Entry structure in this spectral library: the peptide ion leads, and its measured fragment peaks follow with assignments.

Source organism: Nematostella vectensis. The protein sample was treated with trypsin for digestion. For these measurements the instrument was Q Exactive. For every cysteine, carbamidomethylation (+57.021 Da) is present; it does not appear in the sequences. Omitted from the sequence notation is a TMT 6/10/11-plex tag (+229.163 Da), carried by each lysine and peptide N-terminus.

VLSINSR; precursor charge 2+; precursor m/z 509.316
100.103/2,
102.054/5,
110.071/44,
112.087/11 [imm(R-17)],
113.071/3,
115.086/6,
116.070/6,
120.081/7,
132.069/1,
133.043/4,
136.075/9,
156.076/8,
157.108/2 [y1-18],
158.092/18 [y1-17],
158.135/4,
171.076/3,
173.128/3,
173.149/2,
175.118/42 [y1],
176.159/12,
188.159/11,
201.122/3,
202.081/3,
227.113/2,
230.169/100 [cleaved tag],
236.068/2,
245.123/9 [y2-17],
248.180/9,
262.149/6 [y2],
276.167/2,
301.242/17 [a1],
307.140/3,
315.165/2 [internal SIN],
315.258/14,
324.129/2,
329.237/20 [b1],
341.155/2,
342.139/6,
343.253/22,
354.214/2,
359.166/9 [y3-17],
376.192/2 [y3],
376.274/13,
401.213/2,
414.325/1 [a2],
415.248/3,
433.296/18,
442.321/15 [b2],
446.242/3,
447.312/3,
455.221/1,
456.337/8,
462.273/2,
483.282/2,
485.305/2,
489.275/3 [y4],
494.309/4,
511.342/5 [b3-18],
514.316/2,
518.293/2,
529.353/35 [b3],
544.327/3,
546.378/2,
549.321/3,
557.383/1,
559.325/1,
562.337/15,
576.308/9 [y5],
585.379/8,
595.337/3,
596.430/2,
614.442/5 [a4],
622.300/3,
624.426/6 [b4-18],
642.438/15 [b4],
659.464/2,
660.413/3,
671.378/2 [y6-18],
674.344/2,
675.421/22,
678.363/4,
688.367/2,
689.390/22 [y6],
728.483/2 [a5],
756.479/14 [b5],
765.480/3,
788.443/7,
788.506/5,
815.512/2 [a6],
824.454/1,
825.430/1,
830.479/2,
841.481/2,
842.462/7,
843.515/2 [b6],
859.486/27,
860.479/66,
861.525/6,
862.552/10,
999.611/10
Confidence: 90%
Lower-ranked matches: VLSLNSR 5%

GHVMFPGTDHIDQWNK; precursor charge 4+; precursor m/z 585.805
101.071/2 [imm(Q)],
104.053/24 [imm(M)],
110.071/35 [imm(H)],
120.081/43 [imm(F)],
136.075/2,
155.081/3 [internal PG],
155.117/2,
157.127/1,
159.091/16 [imm(W)],
162.102/2,
170.059/1,
175.118/5,
176.159/3,
188.159/1,
190.097/1,
203.121/3 [internal VM-28],
217.133/2,
223.154/4 [internal HI-28],
225.097/2 [internal DH-28],
230.169/26 [cleaved tag],
231.116/1 [internal VM],
236.065/1,
244.092/2 [internal DQ],
251.120/4,
251.149/4 [internal HI],
253.092/5 [internal DH],
256.128/2 [internal PGT],
287.190/7 [b1],
313.242/1,
330.188/1 [y3-17^2],
330.269/1,
336.129/1,
343.253/1,
353.144/1,
366.176/4 [internal DHI],
371.154/11 [internal PGTD],
376.274/20 [y1],
380.259/2,
383.165/2,
393.726/1,
396.254/21 [a2],
411.161/3 [internal GTDH],
423.245/2,
424.249/100 [b2],
462.207/2,
473.290/4 [y2-17],
480.218/5,
490.202/3,
490.317/28 [y2],
495.322/20 [a3],
495.352/3,
496.250/2,
508.214/16 [internal PGTDH],
518.223/1,
522.314/2,
523.317/87 [b3],
524.245/3,
575.291/1,
588.271/1,
593.301/5,
603.286/1,
616.349/3,
621.297/5 [internal PGTDHI],
626.362/8 [a4],
639.271/3,
642.827/2 [y8^2],
654.357/37 [b4],
654.820/1 [b10^2],
655.279/1,
671.386/1,
676.395/15 [y3],
718.309/2,
736.323/10,
742.426/1,
753.350/3,
753.408/3,
773.430/7 [a5],
787.426/7 [y4-17],
801.425/9 [b5],
804.453/10 [y4],
864.380/4,
883.390/1,
902.455/3 [y5-17],
919.479/21 [y5],
1032.562/8 [y6],
1169.621/8 [y7],
1171.577/2 [b9],
1280.636/1,
1382.641/2,
1385.699/2 [y9],
1425.692/2 [y10-17],
1442.716/4 [y10],
1472.771/1,
1521.759/3 [y11-18],
1539.770/14 [y11],
1597.700/1,
1669.823/1 [y12-17],
1686.837/3 [y12],
1755.092/1,
1755.825/9
Confidence: 99%

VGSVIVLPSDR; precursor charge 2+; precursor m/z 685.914
100.103/1,
101.071/1,
102.055/1,
110.071/14,
112.087/8 [imm(R-17)],
113.071/2,
115.086/3,
116.070/4,
120.080/5,
133.043/1,
136.075/5,
140.047/3,
156.076/4,
157.108/3 [y1-18],
158.092/7 [y1-17],
158.135/3,
175.118/100 [y1],
176.159/11,
183.149/1,
185.091/4 [internal PS],
188.159/8,
212.102/2,
213.159/2 [internal VI],
226.118/2 [internal GSV-18],
229.166/2,
229.185/1,
230.113/2,
230.169/78 [cleaved tag],
244.129/2 [internal GSV],
248.179/4,
255.108/2,
271.128/2,
273.118/6 [y2-17],
282.107/2 [internal PSD-18],
290.146/3 [y2],
299.134/1,
300.117/5 [internal PSD],
301.242/26 [a1],
303.144/1,
317.144/3,
329.237/26 [b1],
343.225/3,
343.253/2,
357.211/4 [internal GSVI],
360.150/4 [y3-17],
376.274/7,
377.177/1 [y3],
386.258/11 [b2],
392.759/2,
411.259/1,
414.196/6,
428.286/1,
433.296/1,
438.271/2,
439.191/2,
445.295/5 [a3],
455.281/2 [b3-18],
456.280/5,
457.202/25 [y4-17],
473.291/20 [b3],
473.325/2,
474.229/20 [y4],
489.358/1,
500.319/1,
527.281/2,
544.364/11 [a4],
554.347/4 [b4-18],
569.366/1,
570.288/4 [y5-17],
572.358/34 [b4],
587.313/9 [y5],
599.387/2,
627.384/2,
641.401/1,
653.855/1,
657.446/5,
664.336/2,
664.673/3,
664.899/1,
670.905/5,
676.906/12 [parent-18^2],
740.465/2,
756.516/4 [a6],
784.510/55 [b6],
799.464/14 [y7],
869.601/2 [a7],
897.593/31 [b7],
898.530/8 [y8],
985.563/8 [y9],
1024.574/3 [y10-18],
1039.574/2,
1042.585/44 [y10],
1141.654/16,
1177.652/2,
1183.672/2,
1194.681/1,
1195.668/9,
1196.702/10 [b10],
1212.691/29,
1213.687/96
Confidence: 99%

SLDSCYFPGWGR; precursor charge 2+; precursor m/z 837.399
101.071/7,
102.055/6,
110.071/31,
112.087/11 [imm(R-17)],
115.086/5,
116.070/6,
120.081/34 [imm(F)],
133.043/5 [imm(C(cam))],
136.075/28 [imm(Y)],
140.047/22,
155.081/7 [internal PG],
157.108/6 [y1-18],
158.136/5,
159.091/27 [imm(W)],
168.065/4,
172.107/4,
175.118/46 [y1],
176.159/21,
184.060/5,
188.159/17,
215.113/4 [y2-17],
227.102/4,
230.169/100 [cleaved tag],
232.140/8 [y2],
244.092/4,
244.107/4 [internal GW],
248.180/17,
266.078/6,
273.212/3,
284.087/3,
287.190/3,
289.205/14 [a1],
301.206/7,
302.150/4 [internal FPG],
307.104/5,
312.117/4,
313.165/9,
315.258/4,
317.201/34 [b1],
330.128/4,
341.160/11 [internal PGW],
343.253/5,
345.196/3,
369.208/4,
376.274/21,
384.166/3,
398.181/8 [internal PGWG],
401.192/7 [y3-17],
402.291/6 [a2],
414.289/3,
415.208/8,
418.218/4 [y3],
430.285/8 [b2],
447.313/4,
473.327/7,
475.238/4 [y4],
485.327/4,
506.280/3,
512.261/9,
544.837/8,
545.311/61 [b3],
555.265/25 [y5-17],
556.365/4,
572.291/32 [y5],
574.372/8,
605.687/4,
632.344/4 [b4],
645.345/10,
681.056/10,
681.392/7,
681.724/5,
701.364/6,
702.330/3 [y6-17],
719.358/10 [y6],
764.378/10 [a5],
774.362/3 [b5-18],
791.895/4,
792.372/26 [b5],
803.499/5,
805.434/3,
864.426/6,
882.426/9 [y7],
927.443/17 [a6],
955.435/33 [b6],
1017.633/7,
1021.575/3,
1042.449/8 [y8],
1074.508/16 [a7],
1102.504/37 [b7],
1111.468/3 [y9-18],
1129.484/70 [y9],
1244.509/17 [y10],
1256.578/10 [b9],
1315.790/5,
1357.600/13 [y11],
1444.624/14,
1498.636/14,
1515.658/42,
1655.779/14,
1655.921/3
Confidence: 99%

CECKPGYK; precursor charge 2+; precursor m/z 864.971
100.103/2,
158.135/17,
176.159/11,
188.159/6,
229.166/1,
230.169/55 [cleaved tag],
313.242/3,
362.204/4 [a1],
376.274/14 [y1],
390.199/9 [b1],
491.247/3 [a2],
504.770/3,
518.296/1,
518.767/5 [b4^2],
519.241/8 [b2],
525.837/3 [y5^2],
536.282/2,
539.337/3 [y2],
596.357/3 [y3],
651.276/2 [a3],
679.271/6 [b3],
692.408/1,
693.410/47 [y4],
696.298/4,
750.388/1,
785.906/7,
807.365/1,
851.405/2,
878.402/4,
879.399/7,
892.541/1,
945.521/2,
1008.533/14 [a4],
1036.528/22 [b4],
1050.668/4 [y5],
1052.570/1,
1053.567/2,
1182.613/2,
1190.599/4 [b6],
1195.539/1,
1196.536/3,
1210.696/12 [y6],
1325.669/9 [a7],
1339.739/8 [y7],
1353.665/9 [b7],
1371.675/8,
1396.650/1,
1412.686/2,
1414.675/4,
1480.798/2,
1499.767/10,
1541.780/1,
1553.782/12,
1570.806/38,
1571.804/100,
1637.920/7,
1682.925/1,
1710.920/6
Confidence: 99%

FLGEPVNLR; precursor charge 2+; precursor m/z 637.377
100.103/2,
101.071/2,
102.055/7 [imm(E)],
104.053/4,
110.071/39,
112.087/7 [imm(R-17)],
115.086/3,
116.070/3,
120.081/11 [imm(F)],
136.075/10,
156.113/3,
158.092/11 [y1-17],
169.133/7,
173.149/2,
175.118/59 [y1],
176.159/14,
183.112/2,
183.149/3,
187.071/2,
188.159/13,
197.128/6,
200.139/9,
227.102/2,
228.133/6,
229.166/2,
230.169/100 [cleaved tag],
248.180/8,
269.152/2,
271.176/8 [y2-17],
288.202/7 [y2],
311.170/12 [internal PVN],
312.153/2,
315.258/2,
317.201/4,
322.186/2,
334.227/2,
338.696/2,
340.198/2,
341.694/3,
343.253/3,
349.242/16 [a1],
364.219/2,
368.192/4,
376.274/17,
377.237/33 [b1],
385.218/10 [y3-17],
387.223/3,
396.259/2,
402.245/3 [y3],
406.216/2,
417.265/2,
424.254/5 [internal PVNL],
433.296/2,
445.260/16,
447.312/11,
462.328/5 [a2],
468.739/2,
487.271/2,
489.359/2,
490.321/17 [b2],
499.341/2,
504.332/3,
538.333/2,
547.342/15 [b3],
550.319/2,
554.323/14,
560.394/4,
564.311/2,
568.400/3,
581.339/12 [y5-17],
582.318/21,
588.317/3,
598.365/55 [y5],
639.339/29,
648.390/14 [a4],
676.384/69 [b4],
710.376/8 [y6-17],
723.457/3,
727.405/3 [y6],
746.398/2,
748.923/2,
773.437/9 [b5],
774.394/6,
784.428/23 [y7],
838.484/2,
839.417/5,
844.509/4 [a6],
872.504/14 [b6],
897.512/25 [y8],
905.432/3,
958.551/4 [a7],
984.531/2,
986.547/17 [b7],
1044.580/18,
1098.592/9,
1115.616/34,
1116.614/96,
1144.608/2,
1159.699/2,
1255.738/5
Confidence: 99%